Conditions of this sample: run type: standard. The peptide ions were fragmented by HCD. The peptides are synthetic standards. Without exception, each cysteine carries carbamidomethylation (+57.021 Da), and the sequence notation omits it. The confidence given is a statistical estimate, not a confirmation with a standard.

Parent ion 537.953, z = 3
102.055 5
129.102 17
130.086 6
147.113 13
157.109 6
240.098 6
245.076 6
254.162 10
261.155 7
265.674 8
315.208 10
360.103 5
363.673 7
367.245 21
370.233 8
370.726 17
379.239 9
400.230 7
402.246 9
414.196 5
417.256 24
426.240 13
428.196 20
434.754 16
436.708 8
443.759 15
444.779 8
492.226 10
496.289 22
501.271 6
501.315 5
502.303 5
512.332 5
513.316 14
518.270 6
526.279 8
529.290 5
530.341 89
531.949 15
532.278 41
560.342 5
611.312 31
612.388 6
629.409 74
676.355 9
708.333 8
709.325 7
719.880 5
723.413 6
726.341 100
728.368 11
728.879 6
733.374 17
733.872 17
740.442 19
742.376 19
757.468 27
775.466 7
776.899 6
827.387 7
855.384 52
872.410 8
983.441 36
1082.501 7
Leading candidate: RPIEDDEQVIRNK
Confidence: almost certain
Chemical formula: C67H114N22O24 | Matched intensity: 84% | Observed mass: 1610.837 Da | Stretches of unproven order: none
Fragment ions: 102.055 immonium E; 129.102 y1-H2O; 130.086 y1-NH3; 147.113 y1; 245.076 internal ED; 254.162 b2; 261.155 y2; 265.674 y4++; 315.208 y5++; 360.103 internal EDD; 363.673 b6++; 367.245 b3; 370.726 y6-NH3++; 379.239 y6++; 400.230 y3-NH3; 417.256 y3; 428.196 b7++; 434.754 y7-H2O++; 443.759 y7++; 492.226 b8++; 496.289 b4; 501.271 y8++; 512.332 y4-H2O; 513.316 y4-NH3; 530.341 y4; 531.949 precursor-H2O+++; 532.278 precursor-NH3+++; 611.312 b5; 612.388 y5-NH3; 629.409 y5; 676.355 b11++; 708.333 b6-H2O; 726.341 b6; 728.368 y12++; 733.374 b12++; 733.872 b12++ iso1; 740.442 y6-NH3; 757.468 y6; 827.387 a7; 855.384 b7; 983.441 b8; 1082.501 b9